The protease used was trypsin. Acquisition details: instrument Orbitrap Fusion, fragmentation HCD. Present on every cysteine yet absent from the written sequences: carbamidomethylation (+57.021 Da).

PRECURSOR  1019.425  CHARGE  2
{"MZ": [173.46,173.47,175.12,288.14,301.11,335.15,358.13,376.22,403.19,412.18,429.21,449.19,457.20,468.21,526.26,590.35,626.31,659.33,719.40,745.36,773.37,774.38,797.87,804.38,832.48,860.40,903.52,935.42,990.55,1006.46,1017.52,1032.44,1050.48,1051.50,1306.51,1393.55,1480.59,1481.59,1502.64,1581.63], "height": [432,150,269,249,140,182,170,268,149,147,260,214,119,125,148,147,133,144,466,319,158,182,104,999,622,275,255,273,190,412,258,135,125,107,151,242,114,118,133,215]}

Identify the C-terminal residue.
Arginine, symbol R.

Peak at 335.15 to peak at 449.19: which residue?
For a gap of 114.04, the match is asparagine (N), with residue mass 114.04.

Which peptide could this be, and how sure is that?
AGGDGVTSSCNGDSGGPLNCR
Match confidence: near certain

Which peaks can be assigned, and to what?
175.12 y1, 335.15 y2, 449.19 y3, 659.33 y5, 773.37 y7, 860.40 y8, 1032.44 y10, 1306.51 y12, 1393.55 y13, 1581.63 y15, 301.11 b4, 358.13 b5, 457.20 b6, 429.21 a6